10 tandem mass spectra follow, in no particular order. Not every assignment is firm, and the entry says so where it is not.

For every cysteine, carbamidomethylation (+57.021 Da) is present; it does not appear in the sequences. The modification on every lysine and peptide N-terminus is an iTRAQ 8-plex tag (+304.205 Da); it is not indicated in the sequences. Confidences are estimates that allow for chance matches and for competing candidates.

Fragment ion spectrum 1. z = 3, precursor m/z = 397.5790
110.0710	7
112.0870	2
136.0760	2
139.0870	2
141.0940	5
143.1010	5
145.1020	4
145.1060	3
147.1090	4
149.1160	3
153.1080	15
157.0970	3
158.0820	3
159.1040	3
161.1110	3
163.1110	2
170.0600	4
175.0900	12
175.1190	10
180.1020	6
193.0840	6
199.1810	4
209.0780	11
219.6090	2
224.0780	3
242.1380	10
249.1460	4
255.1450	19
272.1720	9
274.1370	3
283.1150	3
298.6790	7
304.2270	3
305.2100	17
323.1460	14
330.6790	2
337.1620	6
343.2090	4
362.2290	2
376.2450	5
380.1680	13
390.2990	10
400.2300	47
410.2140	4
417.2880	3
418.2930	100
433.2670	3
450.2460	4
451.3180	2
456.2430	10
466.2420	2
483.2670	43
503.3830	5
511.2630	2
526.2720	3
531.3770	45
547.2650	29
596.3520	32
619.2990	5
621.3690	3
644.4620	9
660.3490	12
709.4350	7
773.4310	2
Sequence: IILM[Oxidation]GAPR
P(correct): 0.98
Assignments: 418.29 is b1+, 400.23 is y4+, 531.38 is b2+, 483.27 is y5-CH4SO+, 596.35 is y6-CH4SO+, 547.27 is y5+, 255.15 is y2-NH3+, 305.21 is intact tag, 660.35 is y6+, 175.12 is y1+, 242.14 is y5-CH4SO++, 390.30 is a1+, 644.46 is b3+, 272.17 is y2+, 298.68 is y6-CH4SO++, 709.44 is y7-CH4SO+, 376.25 is p-CH4SO+++, 503.38 is a2+, 343.21 is y3+, 274.14 is y5++, 330.68 is y6++, 773.43 is y7+, 112.09 is immonium R-NH3

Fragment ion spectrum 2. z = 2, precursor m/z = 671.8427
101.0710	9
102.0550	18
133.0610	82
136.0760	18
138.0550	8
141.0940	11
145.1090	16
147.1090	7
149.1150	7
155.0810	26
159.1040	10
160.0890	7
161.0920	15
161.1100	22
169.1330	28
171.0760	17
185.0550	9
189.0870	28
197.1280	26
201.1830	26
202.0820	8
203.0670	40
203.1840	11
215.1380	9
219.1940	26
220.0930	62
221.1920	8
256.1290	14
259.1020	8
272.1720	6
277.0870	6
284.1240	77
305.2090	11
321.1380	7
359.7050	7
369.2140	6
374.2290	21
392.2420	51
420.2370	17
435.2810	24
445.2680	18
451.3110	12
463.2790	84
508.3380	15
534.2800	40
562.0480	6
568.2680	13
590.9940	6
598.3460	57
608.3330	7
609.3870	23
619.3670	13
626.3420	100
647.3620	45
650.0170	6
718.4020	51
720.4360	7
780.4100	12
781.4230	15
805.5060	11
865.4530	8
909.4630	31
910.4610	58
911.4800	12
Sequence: unassigned

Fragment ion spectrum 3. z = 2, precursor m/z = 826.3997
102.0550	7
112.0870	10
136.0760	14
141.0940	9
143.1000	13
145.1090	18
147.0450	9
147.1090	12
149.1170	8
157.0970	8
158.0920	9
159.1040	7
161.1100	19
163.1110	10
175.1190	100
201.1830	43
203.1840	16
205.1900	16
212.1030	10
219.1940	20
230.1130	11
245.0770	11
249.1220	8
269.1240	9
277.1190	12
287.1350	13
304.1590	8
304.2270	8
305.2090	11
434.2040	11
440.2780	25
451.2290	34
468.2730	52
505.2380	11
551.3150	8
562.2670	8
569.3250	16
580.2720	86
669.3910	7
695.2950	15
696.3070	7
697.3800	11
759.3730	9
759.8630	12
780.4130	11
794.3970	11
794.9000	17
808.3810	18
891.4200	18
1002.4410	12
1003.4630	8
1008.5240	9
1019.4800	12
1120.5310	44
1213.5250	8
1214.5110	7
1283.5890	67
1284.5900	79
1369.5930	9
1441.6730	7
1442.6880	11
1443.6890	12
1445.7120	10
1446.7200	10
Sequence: YTQM[Oxidation]LDEFER
P(correct): 0.99
Assignments: 175.12 is y1+, 580.27 is y4+, 468.27 is b1+, 1120.53 is y9-CH4SO+, 451.23 is y3+, 440.28 is a1+, 808.38 is y6+, 891.42 is y7-CH4SO+, 794.90 is p-CH4SO++ M+1, 569.33 is b2+, 695.30 is y5+, 136.08 is immonium Y, 287.14 is y2-NH3+, 1019.48 is y8-CH4SO+, 780.41 is b4-CH4SO+, 305.21 is intact tag, 794.40 is p-CH4SO++, 697.38 is b3+, 434.20 is y3-NH3+, 112.09 is immonium R-NH3, 1008.52 is b6-CH4SO+, 158.09 is y1-NH3+, 551.32 is b2-H2O+, 562.27 is y4-H2O+, 304.16 is y2+, 102.06 is immonium E, 669.39 is a3+

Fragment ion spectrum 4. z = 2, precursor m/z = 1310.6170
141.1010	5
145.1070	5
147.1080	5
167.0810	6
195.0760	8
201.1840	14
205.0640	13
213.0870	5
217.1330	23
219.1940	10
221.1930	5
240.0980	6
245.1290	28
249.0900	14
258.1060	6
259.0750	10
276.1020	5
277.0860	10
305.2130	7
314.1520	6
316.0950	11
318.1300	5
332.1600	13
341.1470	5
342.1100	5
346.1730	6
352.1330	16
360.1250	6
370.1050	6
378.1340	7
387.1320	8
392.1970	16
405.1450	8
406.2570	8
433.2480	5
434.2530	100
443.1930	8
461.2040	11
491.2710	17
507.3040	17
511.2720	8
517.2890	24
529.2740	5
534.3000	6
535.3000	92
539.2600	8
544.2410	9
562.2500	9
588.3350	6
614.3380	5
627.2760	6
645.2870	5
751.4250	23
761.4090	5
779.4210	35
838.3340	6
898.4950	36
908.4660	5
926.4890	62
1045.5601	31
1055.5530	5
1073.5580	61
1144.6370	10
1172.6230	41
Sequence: ETPFFFVPFSETM[Oxidation]EQM[Oxidation]GFL
P(correct): 0.90
Assignments: 434.25 is b1+, 535.30 is b2+, 926.49 is b5+, 1073.56 is b6+, 1172.62 is b7+, 898.50 is a5+, 779.42 is b4+, 1045.56 is a6+, 245.13 is int. PF, 517.29 is b2-H2O+, 751.43 is a4+, 217.13 is int. PF-CO, 507.30 is a2+, 392.20 is int. PFF, 352.13 is int. M[Oxidation]GF, 249.09 is int. TM[Oxidation], 332.16 is int. PFS, 205.06 is int. M[Oxidation]G, 461.20 is int. PFSE, 1144.64 is a7+, 259.08 is int. M[Oxidation]E-H2O, 277.09 is int. M[Oxidation]E, 562.25 is int. PFSET, 539.26 is int. PFFF, 387.13 is int. M[Oxidation]EQ-H2O, 406.26 is a1+, 405.15 is int. M[Oxidation]EQ, 305.21 is intact tag, 378.13 is int. ETM[Oxidation], 346.17 is int. TPF, 258.11 is int. EQ, 240.10 is int. EQ-H2O, 1055.55 is b6-H2O+, 318.13 is int. SET, 276.10 is int. QM[Oxidation], 761.41 is b4-H2O+, 614.34 is b3-H2O+

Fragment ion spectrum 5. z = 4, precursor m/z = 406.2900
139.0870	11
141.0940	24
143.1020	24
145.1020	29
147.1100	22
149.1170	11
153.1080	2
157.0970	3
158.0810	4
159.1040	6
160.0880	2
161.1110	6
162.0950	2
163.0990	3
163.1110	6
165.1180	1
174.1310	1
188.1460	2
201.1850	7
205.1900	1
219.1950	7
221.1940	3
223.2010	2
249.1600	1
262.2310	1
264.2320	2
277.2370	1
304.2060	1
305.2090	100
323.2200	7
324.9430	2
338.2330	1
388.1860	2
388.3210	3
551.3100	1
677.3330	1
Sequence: not identified

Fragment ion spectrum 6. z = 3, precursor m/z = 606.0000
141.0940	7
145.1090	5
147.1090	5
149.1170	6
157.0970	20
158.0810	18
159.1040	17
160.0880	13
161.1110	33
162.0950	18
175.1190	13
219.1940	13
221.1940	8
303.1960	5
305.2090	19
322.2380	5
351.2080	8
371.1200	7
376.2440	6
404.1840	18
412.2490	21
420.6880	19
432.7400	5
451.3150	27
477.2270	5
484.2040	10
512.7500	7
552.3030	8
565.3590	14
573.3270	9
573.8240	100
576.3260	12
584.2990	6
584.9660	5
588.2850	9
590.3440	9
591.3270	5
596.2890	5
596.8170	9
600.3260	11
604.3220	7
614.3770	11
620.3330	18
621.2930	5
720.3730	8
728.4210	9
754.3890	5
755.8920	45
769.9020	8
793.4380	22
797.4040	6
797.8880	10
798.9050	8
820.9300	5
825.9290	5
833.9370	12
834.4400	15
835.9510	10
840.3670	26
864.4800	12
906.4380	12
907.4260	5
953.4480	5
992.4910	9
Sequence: unidentified

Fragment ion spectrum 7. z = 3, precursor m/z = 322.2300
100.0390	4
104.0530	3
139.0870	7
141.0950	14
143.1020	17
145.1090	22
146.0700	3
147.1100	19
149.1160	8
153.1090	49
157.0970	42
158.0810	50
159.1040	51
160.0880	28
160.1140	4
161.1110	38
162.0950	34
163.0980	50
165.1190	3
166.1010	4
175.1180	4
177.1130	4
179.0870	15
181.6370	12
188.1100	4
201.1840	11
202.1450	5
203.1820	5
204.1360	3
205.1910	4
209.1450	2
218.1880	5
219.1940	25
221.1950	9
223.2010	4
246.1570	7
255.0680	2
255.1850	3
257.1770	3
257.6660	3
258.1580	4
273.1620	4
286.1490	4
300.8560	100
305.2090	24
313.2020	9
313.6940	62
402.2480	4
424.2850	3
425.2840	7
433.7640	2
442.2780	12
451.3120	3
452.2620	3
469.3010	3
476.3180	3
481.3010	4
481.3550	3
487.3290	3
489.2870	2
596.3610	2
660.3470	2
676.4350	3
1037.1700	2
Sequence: no reliable match

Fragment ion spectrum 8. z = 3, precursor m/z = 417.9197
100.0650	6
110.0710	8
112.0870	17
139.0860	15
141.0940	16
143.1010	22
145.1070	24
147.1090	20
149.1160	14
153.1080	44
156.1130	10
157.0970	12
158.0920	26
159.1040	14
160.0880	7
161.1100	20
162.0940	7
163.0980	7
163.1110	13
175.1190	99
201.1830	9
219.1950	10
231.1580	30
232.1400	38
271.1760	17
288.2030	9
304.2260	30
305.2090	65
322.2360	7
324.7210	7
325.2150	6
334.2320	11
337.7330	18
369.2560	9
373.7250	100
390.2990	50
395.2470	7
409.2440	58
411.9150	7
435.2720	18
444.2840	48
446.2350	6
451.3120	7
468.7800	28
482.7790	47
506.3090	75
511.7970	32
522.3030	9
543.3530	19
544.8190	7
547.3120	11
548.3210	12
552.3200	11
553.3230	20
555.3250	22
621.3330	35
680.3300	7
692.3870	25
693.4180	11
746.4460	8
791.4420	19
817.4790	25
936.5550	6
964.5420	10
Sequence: RVADAFLR
P(correct): 0.95
Assignments: 373.73 is b4++, 175.12 is y1+, 506.31 is y4+, 409.24 is b5++, 482.78 is b6++, 621.33 is y5+, 231.16 is b1++, 158.09 is y1-NH3+, 817.48 is b5+, 791.44 is y7+, 543.35 is b2-NH3+, 435.27 is y3+, 112.09 is immonium R-NH3, 271.18 is y2-NH3+, 964.54 is b6+, 288.20 is y2+, 746.45 is b4+, 411.92 is p-H2O+++, 936.56 is a6+

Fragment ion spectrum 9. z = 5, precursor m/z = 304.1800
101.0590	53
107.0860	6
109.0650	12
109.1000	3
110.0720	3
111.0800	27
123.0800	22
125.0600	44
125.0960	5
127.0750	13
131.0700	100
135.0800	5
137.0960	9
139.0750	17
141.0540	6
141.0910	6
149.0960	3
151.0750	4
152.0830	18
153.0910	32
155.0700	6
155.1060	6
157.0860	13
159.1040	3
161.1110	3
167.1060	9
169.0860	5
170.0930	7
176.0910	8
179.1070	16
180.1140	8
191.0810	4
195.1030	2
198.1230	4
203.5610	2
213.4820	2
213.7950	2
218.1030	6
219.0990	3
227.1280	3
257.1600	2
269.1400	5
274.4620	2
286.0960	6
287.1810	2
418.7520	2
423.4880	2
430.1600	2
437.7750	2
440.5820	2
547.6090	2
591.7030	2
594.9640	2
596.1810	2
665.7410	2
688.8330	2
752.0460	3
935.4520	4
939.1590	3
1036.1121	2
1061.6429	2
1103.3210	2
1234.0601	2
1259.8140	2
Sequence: no confident match

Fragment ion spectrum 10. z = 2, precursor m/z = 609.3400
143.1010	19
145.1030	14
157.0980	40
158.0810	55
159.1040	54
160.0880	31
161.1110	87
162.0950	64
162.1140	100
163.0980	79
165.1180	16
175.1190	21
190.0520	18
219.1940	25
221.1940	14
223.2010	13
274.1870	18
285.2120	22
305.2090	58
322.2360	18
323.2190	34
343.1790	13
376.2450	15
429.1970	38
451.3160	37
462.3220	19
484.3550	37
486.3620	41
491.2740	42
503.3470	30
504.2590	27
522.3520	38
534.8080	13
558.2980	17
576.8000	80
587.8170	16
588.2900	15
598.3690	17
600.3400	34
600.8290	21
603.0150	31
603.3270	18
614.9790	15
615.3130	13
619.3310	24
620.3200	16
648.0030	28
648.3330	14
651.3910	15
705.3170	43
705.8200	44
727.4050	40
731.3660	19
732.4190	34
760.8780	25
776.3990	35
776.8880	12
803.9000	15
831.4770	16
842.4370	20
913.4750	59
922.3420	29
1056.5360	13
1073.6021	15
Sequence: ADEGVPLGR
P(correct): 0.70
Assignments: 305.21 is intact tag, 491.27 is b2+, 727.41 is y7+, 776.40 is b5+, 600.34 is p-H2O++, 175.12 is y1+, 600.83 is p-NH3++, 842.44 is y8+, 598.37 is y6+, 620.32 is b3+, 376.25 is b1+

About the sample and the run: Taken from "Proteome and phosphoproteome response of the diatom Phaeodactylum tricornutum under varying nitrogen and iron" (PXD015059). The sample comes from Phaeodactylum tricornutum. The diatom Phaeodactylum tricornutum was grown under varying iron levels over a diel cycle, or under short-term nitrogen changes with different nitrogen sources. The proteome and phosphoproteome were profiled with iTRAQ labelling to find phosphorylation changes tied to nutrient status. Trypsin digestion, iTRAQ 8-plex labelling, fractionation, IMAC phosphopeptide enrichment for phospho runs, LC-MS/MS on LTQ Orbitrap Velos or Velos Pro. The proteins were cleaved with trypsin. What were the spectra measured on? LTQ Orbitrap Velos.